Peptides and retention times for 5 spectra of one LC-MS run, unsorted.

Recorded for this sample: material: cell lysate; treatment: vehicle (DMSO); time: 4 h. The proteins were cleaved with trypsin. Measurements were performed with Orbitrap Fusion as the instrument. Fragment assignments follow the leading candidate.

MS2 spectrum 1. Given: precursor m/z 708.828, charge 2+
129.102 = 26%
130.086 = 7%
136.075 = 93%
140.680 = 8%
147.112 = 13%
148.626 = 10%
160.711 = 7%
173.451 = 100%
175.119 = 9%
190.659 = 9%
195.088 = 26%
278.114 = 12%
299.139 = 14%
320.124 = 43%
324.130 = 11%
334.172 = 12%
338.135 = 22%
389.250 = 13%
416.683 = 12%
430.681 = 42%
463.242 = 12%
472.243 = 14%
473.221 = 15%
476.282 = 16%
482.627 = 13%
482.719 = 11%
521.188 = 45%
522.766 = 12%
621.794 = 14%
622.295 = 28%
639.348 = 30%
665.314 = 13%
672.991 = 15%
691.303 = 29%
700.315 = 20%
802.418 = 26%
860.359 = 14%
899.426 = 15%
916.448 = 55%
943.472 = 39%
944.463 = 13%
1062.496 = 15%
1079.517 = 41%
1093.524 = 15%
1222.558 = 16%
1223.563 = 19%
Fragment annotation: 147.112: y1; 389.250: y3; 476.282: y4; 639.348: y5; 802.418: y6; 916.448: y7; 1079.517: y8; 621.794: y9++; 665.314: y10++; 338.135: b3; 129.102: y1-H2O; 130.086: y1-NH3; 899.426: y7-NH3; 1062.496: y8-NH3; 320.124: b3-H2O; 700.315: p-NH3++; 278.114: int(YN); 136.075: imm(Y)
Ranking: {"SSYYNYYSNKK": "almost certain"}
RT: 50.4 min

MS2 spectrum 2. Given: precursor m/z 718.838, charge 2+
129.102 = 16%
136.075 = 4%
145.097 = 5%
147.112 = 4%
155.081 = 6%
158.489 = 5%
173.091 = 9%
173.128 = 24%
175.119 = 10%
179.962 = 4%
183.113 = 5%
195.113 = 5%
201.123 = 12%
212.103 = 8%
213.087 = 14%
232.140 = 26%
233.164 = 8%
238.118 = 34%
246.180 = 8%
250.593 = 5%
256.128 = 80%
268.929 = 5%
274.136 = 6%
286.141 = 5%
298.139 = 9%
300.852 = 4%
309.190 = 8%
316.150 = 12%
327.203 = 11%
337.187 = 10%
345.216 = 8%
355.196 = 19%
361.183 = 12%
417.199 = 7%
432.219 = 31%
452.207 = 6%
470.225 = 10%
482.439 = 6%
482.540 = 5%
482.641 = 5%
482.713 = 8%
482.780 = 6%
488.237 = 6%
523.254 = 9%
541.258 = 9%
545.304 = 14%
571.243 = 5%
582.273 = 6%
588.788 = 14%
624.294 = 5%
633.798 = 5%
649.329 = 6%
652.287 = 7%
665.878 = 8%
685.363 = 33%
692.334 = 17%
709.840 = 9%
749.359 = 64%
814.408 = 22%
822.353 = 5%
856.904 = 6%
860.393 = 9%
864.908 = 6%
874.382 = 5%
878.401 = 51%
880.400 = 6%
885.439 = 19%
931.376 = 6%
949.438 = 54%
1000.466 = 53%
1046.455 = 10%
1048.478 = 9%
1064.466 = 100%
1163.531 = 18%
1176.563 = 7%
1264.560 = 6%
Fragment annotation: 175.119: y1; 232.140: y2; 361.183: y3; 432.219: y4; 545.304: y5; 692.334: y6; 749.359: y7; 878.401: y8; 949.438: y9; 1064.466: y10; 1163.531: y11; 582.273: y11++; 173.091: b2; 274.136: b3; 488.237: b5; 685.363: y7-CH4SO; 814.408: y8-CH4SO; 860.393: y8-H2O; 885.439: y9-CH4SO; 1000.466: y10-CH4SO; 1046.455: y10-H2O; 155.081: b2-H2O; 256.128: b3-H2O; 355.196: b4-H2O; 470.225: b5-H2O; 541.258: b6-H2O; 145.097: a2; 173.128: int(TV-CO); 183.113: int(TV-H2O); 201.123: int(TV); 286.141: int(VDA); 298.139: int(TVD-H2O); 316.150: int(TVD); 417.199: int(TTVD)
Ranking: {"ATTVDAEGM[+15.9949]IAEGR": "almost certain"}
RT: 59.1 min

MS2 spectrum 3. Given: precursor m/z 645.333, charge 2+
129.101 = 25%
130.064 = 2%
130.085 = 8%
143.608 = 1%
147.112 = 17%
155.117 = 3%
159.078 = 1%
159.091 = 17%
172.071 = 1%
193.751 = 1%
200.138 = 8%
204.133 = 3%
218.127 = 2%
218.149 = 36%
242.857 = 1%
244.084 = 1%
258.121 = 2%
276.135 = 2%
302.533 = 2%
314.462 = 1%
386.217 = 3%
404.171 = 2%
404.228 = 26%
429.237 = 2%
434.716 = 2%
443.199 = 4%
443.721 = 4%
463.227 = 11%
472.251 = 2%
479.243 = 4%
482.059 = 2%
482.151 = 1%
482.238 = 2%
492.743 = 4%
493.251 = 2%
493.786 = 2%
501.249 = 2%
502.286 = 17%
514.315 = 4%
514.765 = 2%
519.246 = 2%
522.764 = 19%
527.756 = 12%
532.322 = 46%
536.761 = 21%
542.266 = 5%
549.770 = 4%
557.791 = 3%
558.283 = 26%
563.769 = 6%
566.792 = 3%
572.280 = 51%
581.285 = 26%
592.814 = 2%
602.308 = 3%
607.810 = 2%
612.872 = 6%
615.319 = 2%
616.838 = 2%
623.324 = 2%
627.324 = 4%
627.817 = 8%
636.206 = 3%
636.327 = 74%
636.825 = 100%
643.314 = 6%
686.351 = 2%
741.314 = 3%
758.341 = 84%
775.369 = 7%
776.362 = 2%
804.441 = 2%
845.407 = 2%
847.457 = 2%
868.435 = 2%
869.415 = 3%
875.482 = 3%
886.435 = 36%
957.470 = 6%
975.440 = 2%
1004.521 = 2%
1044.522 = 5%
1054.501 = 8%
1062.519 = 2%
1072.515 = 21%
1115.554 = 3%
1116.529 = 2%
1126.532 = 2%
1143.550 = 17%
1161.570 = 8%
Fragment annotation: 147.112: y1; 218.149: y2; 404.228: y3; 532.322: y4; 847.457: y7; 502.286: y8++; 172.071: b2; 443.199: b4; 542.266: b5; 643.314: b6; 758.341: b7; 886.435: b8; 443.721: b8++; 1072.515: b9; 536.761: b9++; 1143.550: b10; 572.280: b10++; 129.101: y1-H2O; 130.085: y1-NH3; 200.138: y2-H2O; 386.217: y3-H2O; 514.315: y4-H2O; 741.314: b7-NH3; 869.415: b8-NH3; 434.716: b8-H2O++; 1054.501: b9-H2O; 527.756: b9-H2O++; 1126.532: b10-NH3; 563.769: b10-NH3++; 615.319: a6; 1044.522: a9; 1115.554: a10; 636.327: p-H2O++; 258.121: int(WA); 472.251: int(DRVT); 159.091: imm(W); 636.825: p-H2O++ 13C
Ranking: {"NGDRVTDKWAK": "almost certain"}
RT: 35.8 min

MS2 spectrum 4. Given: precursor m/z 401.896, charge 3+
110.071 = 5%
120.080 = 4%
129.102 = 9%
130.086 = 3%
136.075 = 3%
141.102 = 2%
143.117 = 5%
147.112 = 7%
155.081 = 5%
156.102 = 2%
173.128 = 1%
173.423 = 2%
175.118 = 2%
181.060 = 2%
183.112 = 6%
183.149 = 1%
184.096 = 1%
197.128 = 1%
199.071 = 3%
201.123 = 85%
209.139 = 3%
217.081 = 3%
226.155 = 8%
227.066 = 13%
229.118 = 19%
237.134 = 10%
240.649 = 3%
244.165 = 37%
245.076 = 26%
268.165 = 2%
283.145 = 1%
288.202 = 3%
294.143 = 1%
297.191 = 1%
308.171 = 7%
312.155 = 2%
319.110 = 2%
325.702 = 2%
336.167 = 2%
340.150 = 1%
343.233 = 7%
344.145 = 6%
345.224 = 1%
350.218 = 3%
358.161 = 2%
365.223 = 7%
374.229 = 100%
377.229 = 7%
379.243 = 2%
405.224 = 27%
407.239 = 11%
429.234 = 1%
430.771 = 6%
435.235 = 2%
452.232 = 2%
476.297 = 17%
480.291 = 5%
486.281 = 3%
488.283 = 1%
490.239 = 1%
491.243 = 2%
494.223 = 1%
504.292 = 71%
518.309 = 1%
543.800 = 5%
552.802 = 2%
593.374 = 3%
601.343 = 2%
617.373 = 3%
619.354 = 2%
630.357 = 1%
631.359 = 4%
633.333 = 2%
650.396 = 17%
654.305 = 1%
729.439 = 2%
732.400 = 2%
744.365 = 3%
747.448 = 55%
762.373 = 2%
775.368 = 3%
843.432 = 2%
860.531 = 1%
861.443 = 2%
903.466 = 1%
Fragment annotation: 147.112: y1; 244.165: y2; 343.233: y3; 480.291: y4; 240.649: y4++; 593.374: y5; 297.191: y5++; 650.396: y6; 325.702: y6++; 747.448: y7; 374.229: y7++; 860.531: y8; 430.771: y8++; 488.283: y9++; 552.802: y10++; 229.118: b2; 344.145: b3; 861.443: b8; 129.102: y1-H2O; 130.086: y1-NH3; 226.155: y2-H2O; 543.800: y10-H2O++; 843.432: b8-H2O; 201.123: a2; 155.081: int(PG); 197.128: int(VP); 209.139: int(HV-CO); 217.081: int(ED-CO); 227.066: int(ED-H2O); 237.134: int(HV); 245.076: int(ED); 268.165: int(LPG); 308.171: int(GLH); 340.150: int(EDL-H2O); 350.218: int(LHV); 358.161: int(EDL); 405.224: int(PGLH); 407.239: int(GLHV); 504.292: int(PGLHV); 601.343: int(PGLHVP); 110.071: imm(H)
Ranking: {"VEDLPGLHVPK": "almost certain"}
RT: 77.3 min

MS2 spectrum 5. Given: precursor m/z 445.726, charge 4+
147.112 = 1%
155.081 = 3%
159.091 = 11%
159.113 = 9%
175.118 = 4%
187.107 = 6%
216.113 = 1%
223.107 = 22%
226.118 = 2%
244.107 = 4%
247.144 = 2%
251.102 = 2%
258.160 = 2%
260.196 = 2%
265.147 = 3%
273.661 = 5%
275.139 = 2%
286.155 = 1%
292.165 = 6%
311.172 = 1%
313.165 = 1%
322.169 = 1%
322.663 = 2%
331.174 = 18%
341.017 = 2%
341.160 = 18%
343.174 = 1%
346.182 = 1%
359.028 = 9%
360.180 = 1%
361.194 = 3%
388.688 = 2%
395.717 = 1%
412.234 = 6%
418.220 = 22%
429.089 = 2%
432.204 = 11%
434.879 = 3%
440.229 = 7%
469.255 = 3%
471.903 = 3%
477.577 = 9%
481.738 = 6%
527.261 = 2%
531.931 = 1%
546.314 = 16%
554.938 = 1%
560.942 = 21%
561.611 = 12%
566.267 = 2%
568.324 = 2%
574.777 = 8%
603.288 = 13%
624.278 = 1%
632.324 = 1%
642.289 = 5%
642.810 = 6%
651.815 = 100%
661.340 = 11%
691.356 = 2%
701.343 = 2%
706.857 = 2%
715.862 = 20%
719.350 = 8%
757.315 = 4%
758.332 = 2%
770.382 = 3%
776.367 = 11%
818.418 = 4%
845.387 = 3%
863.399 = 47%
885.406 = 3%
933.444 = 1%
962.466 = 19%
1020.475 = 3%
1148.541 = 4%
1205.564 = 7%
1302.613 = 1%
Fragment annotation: 175.118: y1; 361.194: y2; 418.220: y3; 546.314: y4; 273.661: y4++; 661.340: y5; 331.174: y5++; 776.367: y6; 388.688: y6++; 863.399: y7; 432.204: y7++; 962.466: y8; 481.738: y8++; 1148.541: y9; 574.777: y9++; 1205.564: y10; 603.288: y10++; 1302.613: y11; 651.815: y11++; 434.879: y11+++; 715.862: y12++; 477.577: y12+++; 531.931: y13+++; 560.942: y14+++; 187.107: b2; 818.418: b7; 265.147: y4-NH3++; 322.169: y5-H2O++; 322.663: y5-NH3++; 845.387: y7-H2O; 566.267: y9-NH3++; 642.810: y11-H2O++; 706.857: y12-H2O++; 701.343: b13-H2O++; 159.113: a2; 155.081: int(PG); 216.113: int(GW-CO); 223.107: int(SY-CO); 244.107: int(GW); 251.102: int(SY); 258.160: int(WV-CO); 286.155: int(WV); 292.165: int(YK); 341.160: int(PGW); 343.174: int(GWV); 440.229: int(PGWV); 469.255: int(KPGW); 527.261: int(PGWVS); 642.289: int(PGWVSD); 159.091: imm(W)
Ranking: {"VSYKPGWVSDDKGWR": "almost certain"}
RT: 75.0 min